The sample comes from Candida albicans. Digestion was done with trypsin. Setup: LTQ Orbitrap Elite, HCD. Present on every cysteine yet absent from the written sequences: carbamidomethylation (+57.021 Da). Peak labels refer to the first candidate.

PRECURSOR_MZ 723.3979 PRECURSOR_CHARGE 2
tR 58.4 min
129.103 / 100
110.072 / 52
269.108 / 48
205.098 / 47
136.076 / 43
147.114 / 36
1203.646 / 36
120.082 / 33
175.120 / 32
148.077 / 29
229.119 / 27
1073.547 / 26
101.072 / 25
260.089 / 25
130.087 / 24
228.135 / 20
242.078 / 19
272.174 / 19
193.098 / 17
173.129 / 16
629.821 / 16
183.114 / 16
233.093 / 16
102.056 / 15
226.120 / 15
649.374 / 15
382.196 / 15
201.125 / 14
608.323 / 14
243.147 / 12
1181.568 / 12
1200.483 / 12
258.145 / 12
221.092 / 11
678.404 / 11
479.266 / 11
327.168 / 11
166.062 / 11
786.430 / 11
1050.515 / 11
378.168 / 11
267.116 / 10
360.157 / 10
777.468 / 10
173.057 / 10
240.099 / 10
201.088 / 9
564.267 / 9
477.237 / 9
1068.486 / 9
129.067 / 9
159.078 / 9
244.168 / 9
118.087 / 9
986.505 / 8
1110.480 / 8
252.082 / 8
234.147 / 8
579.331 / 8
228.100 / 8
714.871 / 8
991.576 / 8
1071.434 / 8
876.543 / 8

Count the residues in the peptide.
Its length is 13 residues.

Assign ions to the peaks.
175.120	y1+
579.331	y5+
678.404	y6+
777.468	y7+
876.543	y8+
991.576	y9+
1203.646	y11+
243.147	b2+
226.120	b2-NH3+
714.871	parent-NH3++
136.076	imm Y

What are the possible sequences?
KNPDDVVVVAAYR
Est. probability: 99%

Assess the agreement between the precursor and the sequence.
Theoretical m/z = 723.3910, thus error = +9.6 ppm.

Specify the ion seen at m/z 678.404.
It is y6+ at m/z 678.404: the last 6 residues (VVAAYR), charge 1+.

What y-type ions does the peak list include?
y1, y5, y6, y7, y8, y9 and y11.